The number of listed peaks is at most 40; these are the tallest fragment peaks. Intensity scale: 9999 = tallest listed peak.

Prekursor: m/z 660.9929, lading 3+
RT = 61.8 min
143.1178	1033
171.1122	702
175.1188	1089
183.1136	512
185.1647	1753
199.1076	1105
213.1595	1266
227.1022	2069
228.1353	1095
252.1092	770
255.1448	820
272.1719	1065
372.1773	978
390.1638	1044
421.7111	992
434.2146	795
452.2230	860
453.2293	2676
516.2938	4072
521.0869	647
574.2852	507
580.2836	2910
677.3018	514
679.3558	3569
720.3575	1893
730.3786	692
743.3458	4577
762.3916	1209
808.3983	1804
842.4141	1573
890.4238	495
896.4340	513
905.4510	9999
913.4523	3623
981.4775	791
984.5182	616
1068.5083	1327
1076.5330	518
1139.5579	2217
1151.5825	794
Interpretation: NHTVQYVAYPEYPFPR (confident)
Modifications: none
Mass error: +2.0 ppm
Cleavages seen: 12 of 15
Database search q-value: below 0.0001
Source protein: DUF1080 domain-containing protein (Pden_0210, A1AYI0)
Position in protein: 107-122
Measured neutral mass: 1979.957 Da
Fragment ions: VA-CO internal (143.12), VA internal (171.11), y1 (175.12), PE-CO internal (199.11), PE internal (227.10), VQ internal (228.14), b2 (252.11), y2-NH3 (255.14), y2 (272.17), b6++ (372.18), YPE internal (390.16), b7++ (421.71), b4-H2O (434.21), b4 (452.22), y7++ (453.23), y4 (516.29), b5 (580.28), y5 (679.36), b6 (743.35), y6 (808.40), b7 (842.41), b8-NH3 (896.43), y7 (905.45), b8 (913.45), y8 (1068.51), y9 (1139.56)

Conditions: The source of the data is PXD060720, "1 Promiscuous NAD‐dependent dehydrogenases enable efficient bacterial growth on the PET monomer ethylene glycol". Sample species: Paracoccus denitrificans SD1. The sample: material: cells. Enzymatic digestion was performed using trypsin. The spectra come from Orbitrap Exploris 480, and fragmentation was by HCD.